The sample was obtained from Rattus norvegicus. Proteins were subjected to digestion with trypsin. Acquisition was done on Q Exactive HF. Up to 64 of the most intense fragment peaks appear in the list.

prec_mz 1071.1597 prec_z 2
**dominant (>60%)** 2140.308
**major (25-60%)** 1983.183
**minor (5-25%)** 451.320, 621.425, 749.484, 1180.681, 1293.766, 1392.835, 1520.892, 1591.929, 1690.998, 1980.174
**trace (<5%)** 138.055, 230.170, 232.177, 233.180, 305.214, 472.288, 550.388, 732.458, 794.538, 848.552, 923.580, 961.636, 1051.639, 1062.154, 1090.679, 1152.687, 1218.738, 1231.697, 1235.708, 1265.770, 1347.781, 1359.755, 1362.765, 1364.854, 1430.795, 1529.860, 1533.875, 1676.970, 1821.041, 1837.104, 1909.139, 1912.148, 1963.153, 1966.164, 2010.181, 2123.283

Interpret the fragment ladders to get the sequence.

The precursor at m/z 1071.1597 with charge 2+ has a neutral mass of 2140.305 Da.

y ions, from the C-terminus, starting at water plus a proton (19.018):
y1 451.320: +432.302 = K(+304.21)
y2 550.388: +99.068 = V
y3 621.425: +71.037 = A
y4 749.484: +128.059 = Q
y5 848.552: +99.068 = V
y6 961.636: +113.084 = L/I
y7 1090.679: +129.043 = E
y8 1218.738: +128.059 = Q
y9 1347.781: +129.043 = E
How far from the last y ion to MH+? 793.53 = maybe G + K(+304.21), after taking off the terminal +304.21; order not shown

b series read N-terminus first; origin at a proton (1.007):
b2 794.538: +793.531 = maybe G + K(+304.21), after taking off the terminal +304.21; order not shown
b3 923.580: +129.042 = E
b4 1051.639: +128.059 = Q
b5 1180.681: +129.042 = E
b6 1293.766: +113.085 = L/I
b7 1392.835: +99.069 = V
b8 1520.892: +128.057 = Q
b9 1591.929: +71.037 = A
b10 1690.998: +99.069 = V
Last b ion to MH+ minus water: 432.30 = K(+304.21)

So far the sequence reads [793.531 Da]EQELVQAVK[+304.2071], with masses in place of the unread parts. Leu and Ile weigh the same, so both are written L.

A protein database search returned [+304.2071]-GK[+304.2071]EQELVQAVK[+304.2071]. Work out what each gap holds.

793.531: [+304.2071]-GK[+304.2071], 793.531 by calculation
Whole peptide: calculated 2140.304 Da, measured 2140.305.

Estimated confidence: very high, 99%
Peaks accounted for: {"305.214": "cleaved tag", "451.320": "y1", "550.388": "y2", "621.425": "y3", "732.458": "y4-NH3", "749.484": "y4", "794.538": "b2", "848.552": "y5", "923.580": "b3", "961.636": "y6", "1051.639": "b4", "1062.154": "precursor-H2O(2+)", "1090.679": "y7", "1152.687": "a5", "1180.681": "b5", "1218.738": "y8", "1265.770": "a6", "1293.766": "b6", "1347.781": "y9", "1392.835": "b7", "1520.892": "b8", "1591.929": "b9", "1690.998": "b10"}